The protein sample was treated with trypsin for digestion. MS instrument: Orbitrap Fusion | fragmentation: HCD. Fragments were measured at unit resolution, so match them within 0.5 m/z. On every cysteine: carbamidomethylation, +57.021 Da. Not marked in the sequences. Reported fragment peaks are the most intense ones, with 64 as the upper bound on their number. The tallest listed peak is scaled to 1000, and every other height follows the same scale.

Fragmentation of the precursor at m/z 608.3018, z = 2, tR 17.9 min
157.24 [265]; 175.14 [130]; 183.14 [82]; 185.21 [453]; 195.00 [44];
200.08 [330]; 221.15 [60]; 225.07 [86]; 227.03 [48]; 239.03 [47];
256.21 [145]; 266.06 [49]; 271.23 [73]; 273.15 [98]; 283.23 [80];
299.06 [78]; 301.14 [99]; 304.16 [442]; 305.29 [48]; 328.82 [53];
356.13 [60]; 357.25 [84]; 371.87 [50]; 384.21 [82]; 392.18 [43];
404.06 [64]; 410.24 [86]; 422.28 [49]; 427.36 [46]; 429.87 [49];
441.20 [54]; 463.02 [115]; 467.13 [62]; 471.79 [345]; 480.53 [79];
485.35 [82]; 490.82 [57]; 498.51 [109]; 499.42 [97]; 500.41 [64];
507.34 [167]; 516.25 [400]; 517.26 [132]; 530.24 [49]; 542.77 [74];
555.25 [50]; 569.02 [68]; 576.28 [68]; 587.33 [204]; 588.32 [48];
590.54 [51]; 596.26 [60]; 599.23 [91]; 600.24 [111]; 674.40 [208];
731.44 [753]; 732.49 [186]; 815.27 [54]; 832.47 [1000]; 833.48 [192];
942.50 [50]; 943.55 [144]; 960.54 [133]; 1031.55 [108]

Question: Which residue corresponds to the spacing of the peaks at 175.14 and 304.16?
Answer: For a gap of 129.02, the match is glutamate (E), with residue mass 129.04.

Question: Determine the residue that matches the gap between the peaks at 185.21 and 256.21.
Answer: Gap: 71.00 | Match: alanine (A) | Residue mass: 71.04

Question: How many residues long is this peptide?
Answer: A total of 12 residues.

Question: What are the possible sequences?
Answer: {"LAAQTGSAPDER": "99%"}

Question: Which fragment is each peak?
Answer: 832.47 = y8; 731.44 = y7; 185.21 = b2; 304.16 = y2; 516.25 = y4; 471.79 = y9-18^2; 157.24 = a2; 674.40 = y6; 587.33 = y5; 833.48 = y8 M+1; 732.49 = y7 M+1; 507.34 = y10-18^2; 256.21 = b3; 943.55 = y9-17; 960.54 = y9; 517.26 = y4 M+1; 175.14 = y1; 1031.55 = y10; 599.23 = parent-18^2; 357.25 = y7-18^2; 384.21 = b4; 485.35 = b5; 942.50 = y9-18; 588.32 = y5 M+1

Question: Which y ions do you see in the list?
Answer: y1, y2, y4, y5, y6, y7, y8, y9 and y10.

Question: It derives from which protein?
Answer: Blue-light-activated histidine kinase (Mchl_1350, B7KR27), residues 251 to 262.

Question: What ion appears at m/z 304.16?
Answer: Peak m/z 304.16 -> y2: the last 2 residues (ER), charge 1+.

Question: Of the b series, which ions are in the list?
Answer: b2, b3, b4 and b5.